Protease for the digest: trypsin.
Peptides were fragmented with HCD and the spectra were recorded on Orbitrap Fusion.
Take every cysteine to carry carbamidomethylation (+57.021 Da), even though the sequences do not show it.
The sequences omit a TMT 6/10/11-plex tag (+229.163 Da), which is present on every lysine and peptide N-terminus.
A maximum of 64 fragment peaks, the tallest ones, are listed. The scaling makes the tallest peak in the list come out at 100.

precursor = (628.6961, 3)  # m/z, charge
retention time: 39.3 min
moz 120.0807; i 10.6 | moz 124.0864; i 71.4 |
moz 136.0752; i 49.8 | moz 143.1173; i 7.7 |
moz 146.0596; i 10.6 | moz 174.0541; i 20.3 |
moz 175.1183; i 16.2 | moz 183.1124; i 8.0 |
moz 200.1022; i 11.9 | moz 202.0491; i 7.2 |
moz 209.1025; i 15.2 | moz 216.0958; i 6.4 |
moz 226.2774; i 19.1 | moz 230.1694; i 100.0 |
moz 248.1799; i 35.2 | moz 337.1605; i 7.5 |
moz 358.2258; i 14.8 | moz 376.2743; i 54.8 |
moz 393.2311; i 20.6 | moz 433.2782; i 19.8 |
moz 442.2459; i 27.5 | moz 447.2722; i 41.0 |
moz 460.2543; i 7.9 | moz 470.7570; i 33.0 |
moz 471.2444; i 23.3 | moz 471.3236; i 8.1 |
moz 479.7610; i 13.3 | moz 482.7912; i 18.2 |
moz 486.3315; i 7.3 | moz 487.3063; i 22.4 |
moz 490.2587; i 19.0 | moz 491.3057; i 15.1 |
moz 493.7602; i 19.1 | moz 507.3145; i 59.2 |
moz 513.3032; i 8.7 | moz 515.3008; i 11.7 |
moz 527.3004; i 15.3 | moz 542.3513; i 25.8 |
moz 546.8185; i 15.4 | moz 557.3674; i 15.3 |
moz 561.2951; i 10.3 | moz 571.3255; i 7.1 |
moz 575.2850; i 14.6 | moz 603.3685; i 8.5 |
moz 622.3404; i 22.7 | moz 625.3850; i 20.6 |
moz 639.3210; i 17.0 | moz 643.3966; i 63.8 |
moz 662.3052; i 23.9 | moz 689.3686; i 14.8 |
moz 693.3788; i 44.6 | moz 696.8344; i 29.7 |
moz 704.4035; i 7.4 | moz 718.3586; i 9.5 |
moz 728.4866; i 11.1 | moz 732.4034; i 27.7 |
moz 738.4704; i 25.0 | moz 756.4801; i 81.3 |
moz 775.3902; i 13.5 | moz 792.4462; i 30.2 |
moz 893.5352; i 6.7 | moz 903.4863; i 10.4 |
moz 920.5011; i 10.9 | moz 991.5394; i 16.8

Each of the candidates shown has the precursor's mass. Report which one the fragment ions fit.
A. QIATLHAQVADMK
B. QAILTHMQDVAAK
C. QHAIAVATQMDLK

Candidate A.

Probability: 99%
Labelled peaks: 230.17: tag ion; 337.16: int(HAQ); 358.23: b(1); 376.27: y(1); 447.27: b(6)++; 482.79: b(7)++; 507.31: y(2); 542.35: b(3); 546.82: b(8)++; 622.34: y(3); 625.39: b(4)-H2O; 643.40: b(4); 693.38: y(4); 728.49: a(5); 738.47: b(5)-H2O; 756.48: b(5); 792.45: y(5); 893.54: b(6); 903.49: y(6)-NH3; 920.50: y(6); 991.54: y(7)